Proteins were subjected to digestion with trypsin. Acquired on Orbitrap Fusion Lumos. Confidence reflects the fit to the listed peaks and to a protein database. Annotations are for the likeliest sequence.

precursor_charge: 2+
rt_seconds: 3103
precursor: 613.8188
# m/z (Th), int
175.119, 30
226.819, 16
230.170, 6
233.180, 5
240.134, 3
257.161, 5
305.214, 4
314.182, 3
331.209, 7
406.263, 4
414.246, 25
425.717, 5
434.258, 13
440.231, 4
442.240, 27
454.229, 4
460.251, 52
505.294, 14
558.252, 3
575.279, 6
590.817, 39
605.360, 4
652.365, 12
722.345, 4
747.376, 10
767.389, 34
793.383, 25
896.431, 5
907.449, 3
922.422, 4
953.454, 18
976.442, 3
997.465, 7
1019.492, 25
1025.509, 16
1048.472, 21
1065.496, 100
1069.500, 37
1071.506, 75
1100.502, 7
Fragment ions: 175.119 y1 +R, 331.209 y3 +GV, 460.251 y4 +T[Formyl], 575.279 y5 +D, 722.345 y6 +F, 793.383 y7 +A, 434.258 b1 +[TMTpro]-E, 505.294 b2 +A, 652.365 b3 +F, 767.389 b4 +D, 896.431 b5 +T[Formyl], 953.454 b6 +G, 257.161 y2-NH3, 314.182 y3-NH3, 442.240 y4-H2O, 558.252 y5-NH3, 406.263 a1, 305.214 tag ion
Best match: [TMTpro]-EAFDT[Formyl]GVR - 90%
Molecular formula: C47[13C]7H84N12[15N]2O18 | Calculated monoisotopic mass: 1225.6264 Da | Bonds covered: 7 of 7 | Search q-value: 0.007 | Precursor neutral mass: 1225.623 Da